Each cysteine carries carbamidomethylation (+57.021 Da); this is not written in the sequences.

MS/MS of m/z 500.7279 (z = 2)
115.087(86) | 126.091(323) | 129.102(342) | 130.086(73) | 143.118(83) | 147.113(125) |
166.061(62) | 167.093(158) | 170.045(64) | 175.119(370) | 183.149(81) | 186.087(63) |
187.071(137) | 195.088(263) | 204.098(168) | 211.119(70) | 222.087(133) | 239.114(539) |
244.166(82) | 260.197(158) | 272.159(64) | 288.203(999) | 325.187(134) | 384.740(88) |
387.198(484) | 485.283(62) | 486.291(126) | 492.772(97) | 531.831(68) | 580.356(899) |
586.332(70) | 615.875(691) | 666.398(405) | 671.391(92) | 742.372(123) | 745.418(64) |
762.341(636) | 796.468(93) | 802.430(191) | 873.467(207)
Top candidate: THPYDPDR (confidence 80%)
What each peak is: 762.341 [y6], 239.114 [b2], 387.198 [y3], 175.119 [y1], 211.119 [a2]
Probably mixed in: KASQTPELK, charge 2, m/z 501.29; its peaks: 147.113 [y1], 260.197 [y2], 486.291 [y4], 742.372 [b7], 802.430 [y7], 873.467 [y8]

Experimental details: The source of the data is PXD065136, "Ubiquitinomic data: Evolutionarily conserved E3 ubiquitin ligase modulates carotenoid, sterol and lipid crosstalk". Origin (species): Phaffia rhodozyma. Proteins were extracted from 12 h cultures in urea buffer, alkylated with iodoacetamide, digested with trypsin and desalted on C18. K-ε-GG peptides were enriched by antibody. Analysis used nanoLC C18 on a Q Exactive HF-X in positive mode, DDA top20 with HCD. Conditions of this sample: strain: CBS 6938; genotype: wild type; material: cells; time: 12 h culture; extract: K-ε-GG ubiquitin remnant peptide enrichment. The proteins were cleaved with trypsin. Setup: Q Exactive HF-X, HCD.